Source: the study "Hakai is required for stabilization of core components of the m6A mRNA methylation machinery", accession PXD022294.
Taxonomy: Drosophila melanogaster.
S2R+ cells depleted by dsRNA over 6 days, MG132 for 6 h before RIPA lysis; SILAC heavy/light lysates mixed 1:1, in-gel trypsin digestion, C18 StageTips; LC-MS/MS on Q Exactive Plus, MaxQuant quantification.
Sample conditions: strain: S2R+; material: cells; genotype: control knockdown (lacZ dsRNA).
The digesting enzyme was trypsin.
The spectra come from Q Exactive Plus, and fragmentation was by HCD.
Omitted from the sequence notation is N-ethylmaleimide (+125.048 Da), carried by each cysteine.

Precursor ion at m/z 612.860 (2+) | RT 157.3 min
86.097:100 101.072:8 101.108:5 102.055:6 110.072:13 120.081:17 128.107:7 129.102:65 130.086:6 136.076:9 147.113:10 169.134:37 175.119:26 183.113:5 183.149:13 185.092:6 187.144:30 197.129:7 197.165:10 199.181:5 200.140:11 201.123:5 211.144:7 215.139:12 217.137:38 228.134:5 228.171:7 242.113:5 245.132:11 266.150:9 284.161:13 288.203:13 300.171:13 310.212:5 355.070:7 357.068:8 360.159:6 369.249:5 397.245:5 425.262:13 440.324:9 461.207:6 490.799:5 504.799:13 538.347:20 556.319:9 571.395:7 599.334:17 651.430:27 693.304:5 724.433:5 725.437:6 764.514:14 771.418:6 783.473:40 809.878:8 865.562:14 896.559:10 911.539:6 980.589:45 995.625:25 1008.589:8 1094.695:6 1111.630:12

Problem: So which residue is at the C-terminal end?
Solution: Arginine, written R.

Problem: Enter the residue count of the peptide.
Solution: 10 residues.

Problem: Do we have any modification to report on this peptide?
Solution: None.

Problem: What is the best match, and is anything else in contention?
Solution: IMDTLLIHLR (confident)

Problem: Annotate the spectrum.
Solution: y1 +R (175.12); y2 +L (288.20); y3 +H (425.26); y4 +I (538.35); y5 +L (651.43); y6 +L (764.51); y7 +T (865.56); y8 +D (980.59); y8^2 (490.80); y9 +M (1111.63); y9^2 (556.32); b2 +IM (245.13); b3 +D (360.16); b4 +T (461.21); a2 (217.14); int. TL-CO (187.14); int. TL-H2O (197.13); int. TL (215.14); immonium L/I (86.10); immonium H (110.07)

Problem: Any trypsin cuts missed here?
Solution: None present.

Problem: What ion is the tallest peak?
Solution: Identity of m/z 86.097: immonium L/I - the immonium ion of leucine or isoleucine.